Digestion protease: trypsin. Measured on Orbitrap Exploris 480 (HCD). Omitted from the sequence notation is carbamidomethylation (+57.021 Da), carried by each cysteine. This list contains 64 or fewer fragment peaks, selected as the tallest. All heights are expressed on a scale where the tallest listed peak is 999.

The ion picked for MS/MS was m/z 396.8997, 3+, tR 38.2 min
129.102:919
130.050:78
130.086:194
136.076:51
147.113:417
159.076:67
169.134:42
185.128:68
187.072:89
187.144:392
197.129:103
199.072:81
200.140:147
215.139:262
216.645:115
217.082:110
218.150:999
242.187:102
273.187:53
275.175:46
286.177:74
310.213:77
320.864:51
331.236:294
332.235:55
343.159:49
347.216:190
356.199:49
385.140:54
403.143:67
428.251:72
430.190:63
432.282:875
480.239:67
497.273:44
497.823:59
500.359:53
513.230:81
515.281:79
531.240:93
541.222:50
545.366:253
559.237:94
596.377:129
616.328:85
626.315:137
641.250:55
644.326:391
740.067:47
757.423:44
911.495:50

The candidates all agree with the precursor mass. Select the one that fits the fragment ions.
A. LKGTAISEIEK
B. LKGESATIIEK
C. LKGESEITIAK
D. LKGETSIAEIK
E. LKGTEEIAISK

LKGESEITIAK, option C. Compare the matched b and y ions: 2 for A, 4 for B, 11 for C, 4 for D and 2 for E.

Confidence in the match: very strong
Assignments:
129.102	y1-H2O
130.086	y1-NH3
147.113	y1
159.076	internal-GE-CO
185.128	internal-IA
187.072	internal-GE
187.144	internal-IT-CO
197.129	internal-IT-H2O
199.072	internal-ES-H2O
200.140	y2-H2O
215.139	internal-IT
216.645	y4(2+)
217.082	internal-ES
218.150	y2
242.187	b2
273.187	y5(2+)
286.177	internal-TIA
331.236	y3
403.143	internal-GESE
428.251	b4
432.282	y4
497.273	b5-H2O
515.281	b5
545.366	y5
616.328	a6
626.315	b6-H2O
644.326	b6